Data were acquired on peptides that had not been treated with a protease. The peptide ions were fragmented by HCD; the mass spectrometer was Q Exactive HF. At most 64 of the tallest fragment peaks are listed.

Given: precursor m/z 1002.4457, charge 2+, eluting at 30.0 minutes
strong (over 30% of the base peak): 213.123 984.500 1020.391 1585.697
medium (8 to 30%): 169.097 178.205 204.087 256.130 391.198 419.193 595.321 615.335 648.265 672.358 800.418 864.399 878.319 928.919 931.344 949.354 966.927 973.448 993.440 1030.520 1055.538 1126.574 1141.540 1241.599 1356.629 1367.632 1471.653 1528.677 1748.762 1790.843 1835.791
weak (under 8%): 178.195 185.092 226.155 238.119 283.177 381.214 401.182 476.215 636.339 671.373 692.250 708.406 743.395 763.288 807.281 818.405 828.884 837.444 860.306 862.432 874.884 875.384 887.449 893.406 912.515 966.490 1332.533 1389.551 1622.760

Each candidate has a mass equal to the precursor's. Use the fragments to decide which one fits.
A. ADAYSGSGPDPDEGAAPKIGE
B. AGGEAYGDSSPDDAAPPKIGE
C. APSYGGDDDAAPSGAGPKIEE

Answer: C, APSYGGDDDAAPSGAGPKIEE. Tally of matched b and y ions: 2 for A, 2 for B and 30 for C.

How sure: 99%
Peak assignments: 615.335 = y5, 672.358 = y6, 743.395 = y7, 800.418 = y8, 887.449 = y9, 984.500 = y10, 1055.538 = y11, 1126.574 = y12, 1241.599 = y13, 1356.629 = y14, 1471.653 = y15, 1528.677 = y16, 1585.697 = y17, 1748.762 = y18, 874.884 = y18^2, 1835.791 = y19, 966.927 = y20^2, 169.097 = b2, 256.130 = b3, 419.193 = b4, 476.215 = b5, 648.265 = b7, 763.288 = b8, 878.319 = b9, 949.354 = b10, 1020.391 = b11, 1332.533 = b15, 1389.551 = b16, 864.399 = b19^2, 928.919 = b20^2, 966.490 = y10-18, 238.119 = b3-18, 401.182 = b4-18, 860.306 = b9-18, 931.344 = b10-18, 391.198 = a4, 993.440 = precursor-18^2, 185.092 = internal PS, 226.155 = internal PK, 283.177 = internal GPK, 875.384 = y18^2 iso1